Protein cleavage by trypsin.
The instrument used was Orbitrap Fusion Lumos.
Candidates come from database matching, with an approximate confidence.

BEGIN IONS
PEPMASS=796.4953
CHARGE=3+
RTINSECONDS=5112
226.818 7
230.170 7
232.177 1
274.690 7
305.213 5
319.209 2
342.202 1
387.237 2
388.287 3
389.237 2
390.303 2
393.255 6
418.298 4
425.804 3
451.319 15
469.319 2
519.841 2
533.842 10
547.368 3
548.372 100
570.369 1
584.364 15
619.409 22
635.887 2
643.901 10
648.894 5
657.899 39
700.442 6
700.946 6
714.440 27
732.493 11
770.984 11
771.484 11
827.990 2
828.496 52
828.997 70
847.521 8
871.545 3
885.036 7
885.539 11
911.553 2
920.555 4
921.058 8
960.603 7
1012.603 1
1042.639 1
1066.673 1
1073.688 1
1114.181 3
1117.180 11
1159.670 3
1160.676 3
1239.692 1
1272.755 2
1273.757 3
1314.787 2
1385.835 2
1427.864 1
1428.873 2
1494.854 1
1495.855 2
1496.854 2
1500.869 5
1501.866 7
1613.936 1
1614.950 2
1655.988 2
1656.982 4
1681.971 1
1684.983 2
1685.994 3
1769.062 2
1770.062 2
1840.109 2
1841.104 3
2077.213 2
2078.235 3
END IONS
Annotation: 451.319: y1+ +K(+304.21), 548.372: y2+ +P, 274.690: y2++, 619.409: y3+ +A, 732.493: y4+ +L, 847.521: y5+ +D, 960.603: y6+ +L, 1073.688: y7+ +I, 418.298: b1+ +(+304.21)-L, 425.804: b2++ +K(+304.21), 469.319: b3++ +S, 1066.673: b4+ +E, 533.842: b4++, 584.364: b5++ +T, 1314.787: b6+ +F, 657.899: b6++, 1427.864: b7+ +I, 714.440: b7++, 770.984: b8++ +L, 1655.988: b9+ +D, 828.496: b9++, 1769.062: b10+ +L, 885.036: b10++, 1840.109: b11+ +A, 920.555: b11++, 648.894: b6-H2O++, 911.553: b11-H2O++, 390.303: a1+, 342.202: int ILD, 305.213: intact tag, 771.484: b8++ M+1, 828.997: b9++ M+1, 885.539: b10++ M+1, 921.058: b11++ M+1, 1428.873: b7+ M+1, 1656.982: b9+ M+1, 1770.062: b10+ M+1, 1841.104: b11+ M+1
Suggested sequence: (+304.21)-LK(+304.21)SETFILDLAPK(+304.21)
Confidence: 0.99
Calculated monoisotopic mass: 2386.4657 Da
Cleavages seen: 12 of 12
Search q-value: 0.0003
Precursor neutral mass: 2386.464 Da
Stretches of unproven order: none